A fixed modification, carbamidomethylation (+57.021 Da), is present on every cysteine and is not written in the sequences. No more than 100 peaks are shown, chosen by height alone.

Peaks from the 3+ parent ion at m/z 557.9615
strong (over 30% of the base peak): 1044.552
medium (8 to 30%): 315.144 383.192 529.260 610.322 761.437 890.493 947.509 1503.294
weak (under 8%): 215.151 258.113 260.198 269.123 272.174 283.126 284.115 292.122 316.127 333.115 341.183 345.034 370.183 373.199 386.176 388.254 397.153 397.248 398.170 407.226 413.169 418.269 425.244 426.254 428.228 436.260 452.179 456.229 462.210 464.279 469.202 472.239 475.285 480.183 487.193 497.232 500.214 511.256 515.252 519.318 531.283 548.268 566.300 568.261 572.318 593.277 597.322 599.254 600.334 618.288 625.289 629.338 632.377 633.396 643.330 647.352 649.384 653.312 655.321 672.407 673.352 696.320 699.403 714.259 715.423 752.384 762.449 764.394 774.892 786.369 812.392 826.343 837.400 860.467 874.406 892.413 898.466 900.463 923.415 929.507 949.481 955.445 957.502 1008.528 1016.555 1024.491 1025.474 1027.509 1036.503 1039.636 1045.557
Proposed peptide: GQEITVPGEEITSAIK 0.99
Elemental formula: C72H122N18O27
Mass error: -6.0 ppm
Share of listed intensity explained: 44%
Cleavages seen: 8 of 15
Stretches of unproven order: G1-T5, E10-I11, S13-A14, I15-K16
Fragment assignments:
- 1044.552: y10
- 947.509: y9
- 890.493: y8
- 761.437: y7
- 529.260: b5
- 610.322: b6-H2O
- 383.192: internal-VPGE
- 413.169: internal-PGEE
- 572.318: y11++
- 511.256: b5-H2O
- 1045.557: y10 13C
- 764.394: b8-H2O
- 418.269: y4
- 260.198: y2
- 519.318: y5
- 472.239: internal-QEIT
- 929.507: y9-H2O

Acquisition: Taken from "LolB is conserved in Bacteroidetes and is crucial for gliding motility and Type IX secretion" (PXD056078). Sampled organism(s): Flavobacterium johnsoniae. For digestion, trypsin was used. For these measurements the instrument was timsTOF Pro.